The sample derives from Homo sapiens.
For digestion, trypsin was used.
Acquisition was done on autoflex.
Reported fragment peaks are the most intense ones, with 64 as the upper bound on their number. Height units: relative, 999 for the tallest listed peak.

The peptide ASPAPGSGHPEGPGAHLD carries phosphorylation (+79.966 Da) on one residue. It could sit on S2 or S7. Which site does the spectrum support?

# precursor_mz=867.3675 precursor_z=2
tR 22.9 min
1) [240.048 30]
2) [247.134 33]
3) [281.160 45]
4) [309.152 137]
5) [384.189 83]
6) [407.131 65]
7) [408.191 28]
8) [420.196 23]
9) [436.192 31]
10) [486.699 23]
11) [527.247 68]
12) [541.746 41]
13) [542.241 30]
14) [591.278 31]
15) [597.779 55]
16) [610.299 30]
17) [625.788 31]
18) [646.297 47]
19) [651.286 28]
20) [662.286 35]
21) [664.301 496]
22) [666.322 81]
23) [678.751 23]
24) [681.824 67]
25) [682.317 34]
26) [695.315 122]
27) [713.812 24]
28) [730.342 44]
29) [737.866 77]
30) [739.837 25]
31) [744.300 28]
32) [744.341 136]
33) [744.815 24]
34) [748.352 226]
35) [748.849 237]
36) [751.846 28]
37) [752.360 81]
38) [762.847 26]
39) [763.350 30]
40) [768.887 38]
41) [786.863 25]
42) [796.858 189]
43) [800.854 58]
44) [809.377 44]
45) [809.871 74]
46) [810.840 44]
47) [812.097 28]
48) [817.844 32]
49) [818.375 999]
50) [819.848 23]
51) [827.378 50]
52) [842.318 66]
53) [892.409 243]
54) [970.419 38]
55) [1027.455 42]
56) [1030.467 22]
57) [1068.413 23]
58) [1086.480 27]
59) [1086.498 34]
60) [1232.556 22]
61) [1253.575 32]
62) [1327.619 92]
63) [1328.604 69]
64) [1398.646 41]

The modification is on S2: AS[Phospho]PAPGSGHPEGPGAHLD. What is seen for y_14^2 at 664.301, y_16^2 at 748.352 and y_14 at 1327.619 fits S2 and does not fit S7.

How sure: 0.99
Peak identities: 818.375 p-H3PO4^2, 664.301 y_14^2, 892.409 y_9, 748.849 y_16^2 isotope, 748.352 y_16^2, 309.152 b_4-H3PO4, 744.341 b_9-H3PO4, 695.315 b_16-H3PO4^2, 1327.619 y_14, 384.189 y_3, 666.322 y_7, 842.318 b_9, 407.131 b_4, 800.854 b_17^2, 1027.455 b_12-H3PO4, 1398.646 y_15, 970.419 b_11-H3PO4, 1086.498 y_11, 591.278 y_6-H2O, 436.192 int. PGSGH, 751.846 b_17-H3PO4^2, 744.300 b_16^2, 1068.413 b_11